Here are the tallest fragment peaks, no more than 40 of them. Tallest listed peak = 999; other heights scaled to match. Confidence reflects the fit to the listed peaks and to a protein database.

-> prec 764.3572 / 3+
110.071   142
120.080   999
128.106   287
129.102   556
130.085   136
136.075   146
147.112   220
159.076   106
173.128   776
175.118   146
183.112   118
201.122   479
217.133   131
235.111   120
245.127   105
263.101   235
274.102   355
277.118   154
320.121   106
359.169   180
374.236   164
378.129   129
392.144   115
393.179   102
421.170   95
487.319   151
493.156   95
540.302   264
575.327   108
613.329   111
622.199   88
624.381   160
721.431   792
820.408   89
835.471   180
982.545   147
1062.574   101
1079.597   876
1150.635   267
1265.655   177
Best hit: VTGDFEDDFDAPFNPHLNLK [99%]
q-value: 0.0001
Protein match: Rho GTPase-activating protein SYDE1 (SYDE1, Q6ZW31)
Species: Homo sapiens
Precursor neutral mass: 2290.050 Da
Fragment matches: imm. H (110.071), imm. F (120.080), y1-H2O (129.102), y1-NH3 (130.085), y1 (147.112), internal TG (159.076), a2 (173.128), b2-H2O (183.112), b2 (201.122), internal PF-CO (217.133), internal PF (245.127), internal DF (263.101), internal TGD (274.102), internal FE (277.118), internal GDF (320.121), internal PFN (359.169), y3 (374.236), internal DDF (378.129), internal DFE (392.144), internal TGDF (421.170), y4 (487.319), internal DDFD (493.156), y9^2+ (540.302), internal PHLNL (575.327), y5 (624.381), y6 (721.431), y7 (835.471), y8 (982.545), y9-NH3 (1062.574), y9 (1079.597), y10 (1150.635), y11 (1265.655)

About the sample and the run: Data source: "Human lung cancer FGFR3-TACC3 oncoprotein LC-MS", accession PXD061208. Sample: Homo sapiens. Cleaved with trypsin. MS instrument: Orbitrap Exploris 480 | fragmentation: HCD.